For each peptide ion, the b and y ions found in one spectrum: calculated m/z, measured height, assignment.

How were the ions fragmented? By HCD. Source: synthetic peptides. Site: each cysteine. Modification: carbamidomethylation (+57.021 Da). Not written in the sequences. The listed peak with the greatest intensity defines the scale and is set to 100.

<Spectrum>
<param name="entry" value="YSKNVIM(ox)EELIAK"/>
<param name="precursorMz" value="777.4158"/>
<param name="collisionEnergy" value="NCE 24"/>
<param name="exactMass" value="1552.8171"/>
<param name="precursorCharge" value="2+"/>
<mzs>147.113 218.150 251.103 331.234 379.198 444.318 493.241 555.760 573.361 592.309 612.302 652.368 668.844 695.884 702.403 705.393 849.439 852.428 962.523 981.471 1061.591 1110.514 1175.634 1223.598 1336.682 1407.719</mzs>
<intensities>24 65 8 19 36 13 23 9 12 49 17 100 6 40 12 21 35 6 82 5 41 13 69 20 30 11</intensities>
<assignment>"y1" "y2" "b2" "y3" "b3" "y4" "b4" "b9++" "y5" "b5" "b10++" "y11++" "b11++" "y12++" "y6" "b6" "y7" "b7" "y8" "b8" "y9" "b9" "y10" "b10" "b11" "b12"</assignment>
</Spectrum>

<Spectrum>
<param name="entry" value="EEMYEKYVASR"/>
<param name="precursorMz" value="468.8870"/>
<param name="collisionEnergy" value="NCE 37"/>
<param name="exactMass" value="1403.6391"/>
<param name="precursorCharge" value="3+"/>
<mzs>175.119 259.092 262.151 333.188 362.211 426.732 432.257 508.264 573.784 595.320 723.415 852.457 1015.521</mzs>
<intensities>37 9 20 91 14 2 72 6 1 100 43 25 8</intensities>
<assignment>"y1" "b2" "y2" "y3" "y6++" "y7++" "y4" "y8++" "y9++" "y5" "y6" "y7" "y8"</assignment>
</Spectrum>

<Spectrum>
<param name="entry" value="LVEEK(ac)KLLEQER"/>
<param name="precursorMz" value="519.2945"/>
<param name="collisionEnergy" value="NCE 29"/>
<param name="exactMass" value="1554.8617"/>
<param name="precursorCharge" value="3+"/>
<mzs>175.119 213.160 342.202 432.220 458.267 543.319 561.263 607.841 672.362 674.347 721.896 787.431 915.526</mzs>
<intensities>7 24 2 10 3 19 18 17 100 21 46 19 12</intensities>
<assignment>"y1" "b2" "b3" "y3" "y7++" "y8++" "y4" "y9++" "y10++" "y5" "y11++" "y6" "y7"</assignment>
</Spectrum>

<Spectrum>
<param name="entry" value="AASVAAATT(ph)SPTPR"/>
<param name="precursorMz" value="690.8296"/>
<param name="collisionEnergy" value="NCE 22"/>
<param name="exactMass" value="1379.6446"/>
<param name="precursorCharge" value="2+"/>
<mzs>230.114 272.172 329.182 400.219 470.272 471.256 526.742 542.293 557.304 576.276 619.792 643.341 655.311 738.318 839.366 910.403 981.440 1052.477</mzs>
<intensities>14 21 27 33 27 24 12 20 23 20 17 8 8 13 57 82 100 88</intensities>
<assignment>"b3" "y2" "b4" "b5" "y4" "b6" "y10++" "b7" "y5" "y11++" "y12++" "b8" "y13++" "y6" "y7" "y8" "y9" "y10"</assignment>
</Spectrum>

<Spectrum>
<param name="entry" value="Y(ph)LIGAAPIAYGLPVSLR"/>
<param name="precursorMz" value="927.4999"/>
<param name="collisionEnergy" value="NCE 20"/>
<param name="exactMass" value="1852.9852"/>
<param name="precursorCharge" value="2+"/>
<mzs>175.119 288.203 357.121 375.235 470.205 527.227 571.356 593.353 598.264 628.872 669.301 684.440 692.901 741.462 749.443 766.354 879.438 904.525 950.475 975.562 1088.646 1113.538 1170.559 1185.699 1256.736 1283.644 1327.773 1384.795 1479.765</mzs>
<intensities>3 1 9 6 12 6 35 6 22 5 69 3 9 19 23 1 10 14 9 18 2 12 3 100 27 19 6 23 3</intensities>
<assignment>"y1" "y2" "b2" "y3" "b3" "b4" "y5" "y11++" "b5" "y12++" "b6" "y6" "y14++" "y7" "y15++" "b7" "b8" "y8" "b9" "y9" "y10" "b10" "b11" "y11" "y12" "b12" "y13" "y14" "b14"</assignment>
</Spectrum>

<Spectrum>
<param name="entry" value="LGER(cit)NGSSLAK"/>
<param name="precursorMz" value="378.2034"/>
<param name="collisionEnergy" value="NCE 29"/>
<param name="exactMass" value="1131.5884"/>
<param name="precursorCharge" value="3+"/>
<mzs>147.113 171.113 218.150 286.145 331.234 417.227 418.266 481.749 510.259 562.320 802.369</mzs>
<intensities>19 3 17 3 2 4 2 8 100 14 17</intensities>
<assignment>"y1" "b2" "y2" "b5++" "y3" "y8++" "y4" "y9++" "y10++" "y6" "b8"</assignment>
</Spectrum>

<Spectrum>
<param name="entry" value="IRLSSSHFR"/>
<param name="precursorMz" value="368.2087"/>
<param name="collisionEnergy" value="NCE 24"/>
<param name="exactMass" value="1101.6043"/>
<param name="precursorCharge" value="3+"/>
<mzs>175.119 230.127 235.658 270.192 273.643 317.159 322.187 360.675 383.277 391.219 417.217 459.246 470.309 495.267 546.278 557.341 633.310 644.373 720.342 781.432</mzs>
<intensities>14 73 3 8 20 6 100 5 7 9 6 62 22 12 22 31 10 49 5 2</intensities>
<assignment>"y1" "y3++" "b4++" "b2" "y4++" "y5++" "y2" "y6++" "b3" "b7++" "y7++" "y3" "b4" "y8++" "y4" "b5" "y5" "b6" "y6" "b7"</assignment>
</Spectrum>

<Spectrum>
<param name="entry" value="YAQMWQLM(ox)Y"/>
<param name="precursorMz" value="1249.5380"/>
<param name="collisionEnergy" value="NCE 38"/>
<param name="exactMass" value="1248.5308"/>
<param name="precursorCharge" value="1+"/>
<mzs>182.081 235.108 329.117 363.166 442.201 494.207 680.286 808.345</mzs>
<intensities>2 28 20 100 5 10 6 3</intensities>
<assignment>"y1" "b2" "y2" "b3" "y3" "b4" "b5" "b6"</assignment>
</Spectrum>